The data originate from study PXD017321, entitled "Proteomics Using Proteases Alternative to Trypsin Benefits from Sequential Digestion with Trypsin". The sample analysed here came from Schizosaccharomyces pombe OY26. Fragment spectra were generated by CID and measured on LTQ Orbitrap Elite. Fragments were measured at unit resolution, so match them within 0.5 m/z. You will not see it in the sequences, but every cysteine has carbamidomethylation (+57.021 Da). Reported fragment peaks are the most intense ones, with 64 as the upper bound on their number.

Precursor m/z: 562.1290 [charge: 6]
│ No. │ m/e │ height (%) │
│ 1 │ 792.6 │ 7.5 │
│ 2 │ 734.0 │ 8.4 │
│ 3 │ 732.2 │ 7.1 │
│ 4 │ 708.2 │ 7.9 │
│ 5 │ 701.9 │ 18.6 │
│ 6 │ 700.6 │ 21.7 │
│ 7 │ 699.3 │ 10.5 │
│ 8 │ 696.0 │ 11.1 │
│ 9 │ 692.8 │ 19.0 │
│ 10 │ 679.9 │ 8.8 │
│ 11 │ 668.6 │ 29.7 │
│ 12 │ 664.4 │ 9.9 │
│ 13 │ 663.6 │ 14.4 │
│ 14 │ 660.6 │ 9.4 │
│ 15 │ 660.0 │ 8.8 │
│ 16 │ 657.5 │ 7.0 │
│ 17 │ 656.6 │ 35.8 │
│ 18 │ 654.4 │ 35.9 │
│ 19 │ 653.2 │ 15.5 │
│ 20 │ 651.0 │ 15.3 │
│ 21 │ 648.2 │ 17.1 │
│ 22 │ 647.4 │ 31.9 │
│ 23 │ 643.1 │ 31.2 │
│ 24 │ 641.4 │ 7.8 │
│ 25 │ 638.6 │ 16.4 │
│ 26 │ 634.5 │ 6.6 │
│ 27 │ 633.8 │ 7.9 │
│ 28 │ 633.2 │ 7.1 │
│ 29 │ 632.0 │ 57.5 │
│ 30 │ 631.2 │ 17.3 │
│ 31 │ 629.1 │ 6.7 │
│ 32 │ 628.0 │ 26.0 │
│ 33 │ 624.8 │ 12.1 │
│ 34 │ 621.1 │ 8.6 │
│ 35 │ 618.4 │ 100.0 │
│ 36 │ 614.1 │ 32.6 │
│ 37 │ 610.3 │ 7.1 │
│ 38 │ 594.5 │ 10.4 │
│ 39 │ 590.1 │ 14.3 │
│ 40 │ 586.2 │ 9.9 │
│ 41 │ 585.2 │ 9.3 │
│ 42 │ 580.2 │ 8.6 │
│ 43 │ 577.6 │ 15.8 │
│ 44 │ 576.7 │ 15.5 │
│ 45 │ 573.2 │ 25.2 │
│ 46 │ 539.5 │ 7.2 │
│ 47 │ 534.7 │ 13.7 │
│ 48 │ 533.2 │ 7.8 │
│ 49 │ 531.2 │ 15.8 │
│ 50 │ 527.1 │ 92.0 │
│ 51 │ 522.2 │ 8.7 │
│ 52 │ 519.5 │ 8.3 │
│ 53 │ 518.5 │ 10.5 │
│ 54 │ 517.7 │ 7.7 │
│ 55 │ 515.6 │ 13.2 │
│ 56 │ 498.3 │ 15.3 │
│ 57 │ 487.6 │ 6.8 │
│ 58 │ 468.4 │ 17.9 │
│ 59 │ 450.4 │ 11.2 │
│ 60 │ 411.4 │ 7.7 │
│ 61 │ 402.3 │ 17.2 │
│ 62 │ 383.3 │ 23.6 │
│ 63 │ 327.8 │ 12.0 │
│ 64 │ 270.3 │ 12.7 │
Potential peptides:
1. TNNLKKTVYLIRHGQAQHNVGPDEDHNIR [90%]
Formula: C144H231N49O45
Monoisotopic mass: 3366.7294 Da
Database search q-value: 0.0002
Source protein: Probable phosphatase SPAC5H10.03 (SPAC5H10.03, Q09676)
Residues the ladder does not order: T1-K6, T7-V20, G21-E24, D25-H26, N27-R29
Peak annotations: y9^2+ 527.1 | y5 654.4 | y12^2+ or b18^3+ 701.9 | y3 402.3 | y4^2+ or y2-H2O 270.3 | b6 699.3